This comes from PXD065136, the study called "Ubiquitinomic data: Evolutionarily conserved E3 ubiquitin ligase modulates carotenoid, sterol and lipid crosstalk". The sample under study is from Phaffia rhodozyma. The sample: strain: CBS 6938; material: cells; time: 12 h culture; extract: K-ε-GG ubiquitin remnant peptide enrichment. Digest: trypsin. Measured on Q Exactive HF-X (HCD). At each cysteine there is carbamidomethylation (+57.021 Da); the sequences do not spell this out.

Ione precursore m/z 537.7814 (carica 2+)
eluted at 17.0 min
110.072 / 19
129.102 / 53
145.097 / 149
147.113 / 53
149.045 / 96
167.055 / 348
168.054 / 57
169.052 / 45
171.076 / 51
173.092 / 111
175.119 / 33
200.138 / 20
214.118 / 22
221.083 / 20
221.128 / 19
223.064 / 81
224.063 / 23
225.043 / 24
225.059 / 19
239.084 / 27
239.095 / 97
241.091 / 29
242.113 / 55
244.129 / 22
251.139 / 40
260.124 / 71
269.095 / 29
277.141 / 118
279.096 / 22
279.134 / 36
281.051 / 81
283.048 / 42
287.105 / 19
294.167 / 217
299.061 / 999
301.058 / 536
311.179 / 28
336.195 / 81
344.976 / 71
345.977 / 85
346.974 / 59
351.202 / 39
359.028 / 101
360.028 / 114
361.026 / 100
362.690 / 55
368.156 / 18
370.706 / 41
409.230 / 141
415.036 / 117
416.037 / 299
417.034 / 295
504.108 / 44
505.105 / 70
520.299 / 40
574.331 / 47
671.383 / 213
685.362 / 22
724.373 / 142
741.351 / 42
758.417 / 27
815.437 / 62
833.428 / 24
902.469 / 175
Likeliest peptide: TASGSPSAQLR (confidence 99%)
Calculated monoisotopic mass: 1073.5465 Da | Mass error: +1.6 ppm | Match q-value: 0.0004 | Protein match: Uncharacterized protein (A0A0F7SL19) | Taxon: Phaffia rhodozyma | Measured neutral mass: 1073.548 Da | Order taken from the database: T1-A2, S7-L10
Annotated peaks:
  175.119 y1+
  574.331 y5+
  671.383 y6+
  336.195 y6++
  758.417 y7+
  815.437 y8+
  902.469 y9+
  173.092 b2+
  260.124 b3+
  370.706 y7-H2O++
  242.113 b3-H2O+
  145.097 a2+